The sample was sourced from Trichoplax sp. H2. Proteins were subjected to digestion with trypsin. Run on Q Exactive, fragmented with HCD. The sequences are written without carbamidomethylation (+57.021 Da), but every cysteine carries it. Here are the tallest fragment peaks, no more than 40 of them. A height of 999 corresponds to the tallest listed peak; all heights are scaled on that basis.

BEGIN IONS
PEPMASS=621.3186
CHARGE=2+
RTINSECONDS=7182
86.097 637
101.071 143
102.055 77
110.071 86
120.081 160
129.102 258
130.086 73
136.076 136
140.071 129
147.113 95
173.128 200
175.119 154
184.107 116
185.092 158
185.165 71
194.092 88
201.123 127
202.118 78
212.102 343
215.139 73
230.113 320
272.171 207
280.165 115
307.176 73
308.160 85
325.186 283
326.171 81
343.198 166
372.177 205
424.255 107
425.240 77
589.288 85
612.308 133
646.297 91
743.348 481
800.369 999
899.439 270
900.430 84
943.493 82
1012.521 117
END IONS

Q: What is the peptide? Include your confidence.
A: QTLVGPPENMR 99%

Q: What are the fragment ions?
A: 86.097 (imm(L/I)) | 101.071 (a1+) | 102.055 (imm(E)) | 175.119 (y1+) | 202.118 (a2+) | 212.102 (b2-H2O+) | 215.139 (int TL) | 230.113 (b2+) | 325.186 (b3-H2O+) | 326.171 (b3-NH3+) | 343.198 (b3+) | 372.177 (y6++) | 424.255 (b4-H2O+) | 425.240 (b4-NH3+) | 612.308 (parent-H2O++) | 646.297 (y5+) | 743.348 (y6+) | 800.369 (y7+) | 899.439 (y8+) | 1012.521 (y9+)